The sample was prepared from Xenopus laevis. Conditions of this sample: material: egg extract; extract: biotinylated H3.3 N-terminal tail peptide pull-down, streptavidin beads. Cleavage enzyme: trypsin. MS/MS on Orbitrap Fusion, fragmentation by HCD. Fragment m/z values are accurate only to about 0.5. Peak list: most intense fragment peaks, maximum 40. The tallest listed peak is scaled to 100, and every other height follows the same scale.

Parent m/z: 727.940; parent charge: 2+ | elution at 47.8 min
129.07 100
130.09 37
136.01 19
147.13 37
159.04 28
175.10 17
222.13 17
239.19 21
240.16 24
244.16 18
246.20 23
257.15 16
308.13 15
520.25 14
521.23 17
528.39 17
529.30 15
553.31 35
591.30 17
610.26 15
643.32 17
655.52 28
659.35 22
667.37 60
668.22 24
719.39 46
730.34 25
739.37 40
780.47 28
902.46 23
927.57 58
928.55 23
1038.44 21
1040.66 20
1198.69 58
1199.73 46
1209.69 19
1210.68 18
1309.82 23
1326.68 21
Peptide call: KQGTIFLGGPPLVK
ID confidence: almost certain, 99%
Modifications: none
Theoretical neutral mass: 1453.8657 Da
Share of listed intensity explained: 67%
Cleavages seen: 10 of 13
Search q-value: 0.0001
Stretches of unproven order: G3-T4, P10-L12
Explained peaks:
129.07	y1-H2O+
147.13	y1+
239.19	b2-H2O+
240.16	b2-NH3+
246.20	y2+
257.15	b2+
528.39	b5+
553.31	y5+
610.26	y6+
667.37	y7+
668.22	y7+ 13C
719.39	parent-H2O++
780.47	y8+
902.46	b9+
927.57	y9+
928.55	y9+ 13C
1040.66	y10+
1198.69	y12+
1199.73	y12+ 13C
1209.69	b12+
1210.68	b12+ 13C
1309.82	y13-NH3+
1326.68	y13+